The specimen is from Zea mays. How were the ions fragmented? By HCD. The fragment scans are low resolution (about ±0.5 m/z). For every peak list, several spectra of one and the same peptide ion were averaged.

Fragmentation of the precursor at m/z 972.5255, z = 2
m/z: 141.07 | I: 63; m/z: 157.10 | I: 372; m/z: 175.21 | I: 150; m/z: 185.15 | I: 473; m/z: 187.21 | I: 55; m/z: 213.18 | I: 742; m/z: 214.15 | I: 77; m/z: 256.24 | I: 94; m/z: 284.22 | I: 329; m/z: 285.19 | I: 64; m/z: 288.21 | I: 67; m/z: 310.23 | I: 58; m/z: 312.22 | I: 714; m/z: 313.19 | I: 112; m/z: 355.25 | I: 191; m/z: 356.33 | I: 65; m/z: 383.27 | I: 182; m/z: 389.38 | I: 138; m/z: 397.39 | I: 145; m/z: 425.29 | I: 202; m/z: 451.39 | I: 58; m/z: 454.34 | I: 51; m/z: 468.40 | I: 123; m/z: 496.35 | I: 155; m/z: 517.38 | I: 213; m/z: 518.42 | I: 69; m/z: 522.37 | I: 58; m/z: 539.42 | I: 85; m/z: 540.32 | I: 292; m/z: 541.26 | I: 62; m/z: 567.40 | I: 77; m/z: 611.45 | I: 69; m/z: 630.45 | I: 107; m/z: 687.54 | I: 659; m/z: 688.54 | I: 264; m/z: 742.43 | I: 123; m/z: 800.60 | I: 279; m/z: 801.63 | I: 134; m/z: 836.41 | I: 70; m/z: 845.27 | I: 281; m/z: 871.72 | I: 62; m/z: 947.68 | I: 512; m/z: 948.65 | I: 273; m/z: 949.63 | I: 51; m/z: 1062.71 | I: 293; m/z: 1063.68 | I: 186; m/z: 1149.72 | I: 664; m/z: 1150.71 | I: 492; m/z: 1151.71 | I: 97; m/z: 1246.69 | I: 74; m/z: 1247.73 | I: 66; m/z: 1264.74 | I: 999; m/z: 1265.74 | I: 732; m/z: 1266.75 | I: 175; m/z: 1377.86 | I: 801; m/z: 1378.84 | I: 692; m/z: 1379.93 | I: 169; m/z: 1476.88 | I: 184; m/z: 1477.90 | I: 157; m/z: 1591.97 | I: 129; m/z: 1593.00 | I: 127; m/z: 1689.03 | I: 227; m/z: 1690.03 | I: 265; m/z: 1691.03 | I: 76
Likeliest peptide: AIAPDVLDSDFLGLQTLR
Est. probability: 0.99
Formula: C87H142N22O28 | Matched intensity: 70%
Fragment annotation:
m/z: 141.07 | I: 63 = n/a; m/z: 157.10 | I: 372 = a2+ or y1-H2O+; m/z: 175.21 | I: 150 = y1+; m/z: 185.15 | I: 473 = b2+; m/z: 187.21 | I: 55 = n/a; m/z: 213.18 | I: 742 = n/a; m/z: 214.15 | I: 77 = n/a; m/z: 256.24 | I: 94 = b3+; m/z: 284.22 | I: 329 = n/a; m/z: 285.19 | I: 64 = n/a; m/z: 288.21 | I: 67 = y2+; m/z: 310.23 | I: 58 = n/a; m/z: 312.22 | I: 714 = n/a; m/z: 313.19 | I: 112 = n/a; m/z: 355.25 | I: 191 = n/a; m/z: 356.33 | I: 65 = n/a; m/z: 383.27 | I: 182 = n/a; m/z: 389.38 | I: 138 = y3+; m/z: 397.39 | I: 145 = n/a; m/z: 425.29 | I: 202 = n/a; m/z: 451.39 | I: 58 = b5-NH3+; m/z: 454.34 | I: 51 = n/a; m/z: 468.40 | I: 123 = b5+; m/z: 496.35 | I: 155 = n/a; m/z: 517.38 | I: 213 = y4+; m/z: 518.42 | I: 69 = y4+ M+1; m/z: 522.37 | I: 58 = n/a; m/z: 539.42 | I: 85 = a6+; m/z: 540.32 | I: 292 = n/a; m/z: 541.26 | I: 62 = n/a; m/z: 567.40 | I: 77 = b6+; m/z: 611.45 | I: 69 = n/a; m/z: 630.45 | I: 107 = y5+; m/z: 687.54 | I: 659 = y6+; m/z: 688.54 | I: 264 = y6+ M+1; m/z: 742.43 | I: 123 = n/a; m/z: 800.60 | I: 279 = y7+; m/z: 801.63 | I: 134 = y7+ M+1; m/z: 836.41 | I: 70 = n/a; m/z: 845.27 | I: 281 = y15++; m/z: 871.72 | I: 62 = y16-H2O++; m/z: 947.68 | I: 512 = y8+; m/z: 948.65 | I: 273 = y8+ M+1; m/z: 949.63 | I: 51 = n/a; m/z: 1062.71 | I: 293 = y9+; m/z: 1063.68 | I: 186 = y9+ M+1; m/z: 1149.72 | I: 664 = y10+; m/z: 1150.71 | I: 492 = y10+ M+1; m/z: 1151.71 | I: 97 = n/a; m/z: 1246.69 | I: 74 = y11-H2O+; m/z: 1247.73 | I: 66 = n/a; m/z: 1264.74 | I: 999 = y11+; m/z: 1265.74 | I: 732 = y11+ M+1; m/z: 1266.75 | I: 175 = n/a; m/z: 1377.86 | I: 801 = y12+; m/z: 1378.84 | I: 692 = y12+ M+1; m/z: 1379.93 | I: 169 = n/a; m/z: 1476.88 | I: 184 = y13+; m/z: 1477.90 | I: 157 = y13+ M+1; m/z: 1591.97 | I: 129 = y14+; m/z: 1593.00 | I: 127 = y14+ M+1; m/z: 1689.03 | I: 227 = y15+; m/z: 1690.03 | I: 265 = y15+ M+1; m/z: 1691.03 | I: 76 = n/a